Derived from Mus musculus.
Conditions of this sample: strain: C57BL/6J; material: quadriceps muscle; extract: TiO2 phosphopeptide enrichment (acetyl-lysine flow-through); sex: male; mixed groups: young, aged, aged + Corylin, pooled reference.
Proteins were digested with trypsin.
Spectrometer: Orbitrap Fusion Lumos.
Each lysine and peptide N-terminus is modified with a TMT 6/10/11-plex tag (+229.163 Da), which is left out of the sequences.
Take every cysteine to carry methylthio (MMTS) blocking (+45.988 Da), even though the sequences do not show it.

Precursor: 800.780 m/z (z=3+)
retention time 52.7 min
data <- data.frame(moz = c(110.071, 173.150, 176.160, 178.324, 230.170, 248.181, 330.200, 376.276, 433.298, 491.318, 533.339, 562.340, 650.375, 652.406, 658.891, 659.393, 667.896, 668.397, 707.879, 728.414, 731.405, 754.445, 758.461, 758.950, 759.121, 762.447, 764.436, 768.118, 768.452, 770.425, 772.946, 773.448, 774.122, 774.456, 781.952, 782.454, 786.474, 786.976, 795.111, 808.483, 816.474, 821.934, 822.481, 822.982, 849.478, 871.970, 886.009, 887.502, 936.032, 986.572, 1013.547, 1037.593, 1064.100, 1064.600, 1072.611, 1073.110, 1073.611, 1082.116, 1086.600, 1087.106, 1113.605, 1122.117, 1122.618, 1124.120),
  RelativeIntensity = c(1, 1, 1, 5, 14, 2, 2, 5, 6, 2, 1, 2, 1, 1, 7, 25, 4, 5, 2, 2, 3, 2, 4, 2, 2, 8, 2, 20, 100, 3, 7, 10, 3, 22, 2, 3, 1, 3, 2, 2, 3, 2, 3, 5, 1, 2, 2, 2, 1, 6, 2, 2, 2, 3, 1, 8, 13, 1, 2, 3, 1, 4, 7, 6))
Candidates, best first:
  FRES[Phospho]LKDVEVPEGK [99%]
PTMs: phosphorylation on S4 | Molecular formula: C96[13C]12H178N22[15N]3O33P | Monoisotopic mass: 2399.3070 Da | Intensity explained: 34% | Backbone bonds with an ion: 9 of 13 | Protein match: Obscurin (Obscn, A2AAJ9) | Position in protein: 3619-3632 | Organism: Mus musculus | Order not fixed by the main ion series: F1-R2, E3-S4, L5-D7
Fragment annotation: {"y1": 376.276, "y2": 433.298, "y3": 562.340, "y4": 659.393, "y4^2": 330.200, "y5": 758.461, "y6": 887.502, "y7": 986.572, "y10^2": 786.474, "b2": 533.339, "b7^2": 707.879, "b9^2": 821.934, "b4-H3PO4": 731.405, "b7-H3PO4^2": 658.891, "b9-H3PO4^2": 772.946, "b10-H3PO4^2": 822.481, "prec-H3PO4^3": 768.118, "intact tag": 230.170, "b9-H3PO4^2 13C": 773.448, "y10^2 13C": 786.976}